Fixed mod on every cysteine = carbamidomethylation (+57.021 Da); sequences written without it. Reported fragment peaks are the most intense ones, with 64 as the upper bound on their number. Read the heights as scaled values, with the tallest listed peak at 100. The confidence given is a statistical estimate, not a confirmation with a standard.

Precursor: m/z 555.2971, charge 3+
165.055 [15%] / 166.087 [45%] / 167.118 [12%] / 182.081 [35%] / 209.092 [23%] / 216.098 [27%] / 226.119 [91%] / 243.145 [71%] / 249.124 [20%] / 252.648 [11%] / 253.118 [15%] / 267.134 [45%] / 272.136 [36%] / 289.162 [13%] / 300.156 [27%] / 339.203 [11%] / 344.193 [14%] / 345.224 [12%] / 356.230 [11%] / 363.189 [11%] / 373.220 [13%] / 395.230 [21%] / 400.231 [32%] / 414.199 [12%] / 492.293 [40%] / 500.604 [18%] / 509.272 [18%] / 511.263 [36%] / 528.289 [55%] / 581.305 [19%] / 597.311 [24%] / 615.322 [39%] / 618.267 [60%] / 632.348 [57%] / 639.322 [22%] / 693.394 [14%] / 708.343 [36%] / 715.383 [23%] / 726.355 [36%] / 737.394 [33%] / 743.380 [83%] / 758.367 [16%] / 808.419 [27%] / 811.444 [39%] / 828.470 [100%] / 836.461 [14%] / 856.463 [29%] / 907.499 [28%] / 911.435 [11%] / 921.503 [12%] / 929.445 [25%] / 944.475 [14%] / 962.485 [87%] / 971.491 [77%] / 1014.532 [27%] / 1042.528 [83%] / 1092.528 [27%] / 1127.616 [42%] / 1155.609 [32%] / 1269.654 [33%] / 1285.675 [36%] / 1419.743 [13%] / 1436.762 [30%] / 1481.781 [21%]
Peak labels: 166.087 -> y1, 216.098 -> internal QS, 243.145 -> internal NK, 249.124 -> y2-H2O, 267.134 -> y2, 272.136 -> b2, 300.156 -> internal IDA, 344.193 -> internal KQS, 356.230 -> internal INK, 363.189 -> b6-H2O++, 395.230 -> y3, 400.231 -> b3, 414.199 -> internal DAIN, 509.272 -> y4, 511.263 -> b4-NH3, 528.289 -> b4, 597.311 -> b5-H2O, 615.322 -> b5, 693.394 -> y6, 715.383 -> a6, 726.355 -> b6-NH3, 743.380 -> b6, 808.419 -> y7, 828.470 -> a7, 856.463 -> b7, 921.503 -> y8, 971.491 -> b8, 1014.532 -> a9, 1042.528 -> b9, 1127.616 -> a10, 1155.609 -> b10, 1269.654 -> b11, 1481.781 -> b13-NH3
Proposed peptide: RDKQSQIDAINKTF
ID confidence: 0.99
Chemical formula: C71H118N22O24; Calculated monoisotopic mass: 1662.8689 Da; Mass error: +0.3 ppm; Protein match: RNA polymerase II-associated factor 1 homolog (pafo-1, P90783); Protein positions: 162-175

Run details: Material from Caenorhabditis elegans was analysed. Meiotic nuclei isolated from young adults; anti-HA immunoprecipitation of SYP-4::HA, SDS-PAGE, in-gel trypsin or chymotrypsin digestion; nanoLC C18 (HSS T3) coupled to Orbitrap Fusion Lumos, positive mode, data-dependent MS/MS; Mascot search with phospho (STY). Conditions of this sample: strain: syp-4::ha(ie29); gfp::cosa-1(meIs8); genotype: HA-tagged SYP-4, GFP-tagged COSA-1; material: meiotic nuclei from germline; time: young adult (48 hours after L1); medium: peptone-enriched nematode growth medium with E. coli OP50; treatment: bait: anti-HA antibody (SYP-4::HA); extract: anti-HA immunoprecipitation, in-gel digestion. The digestion used chymotrypsin.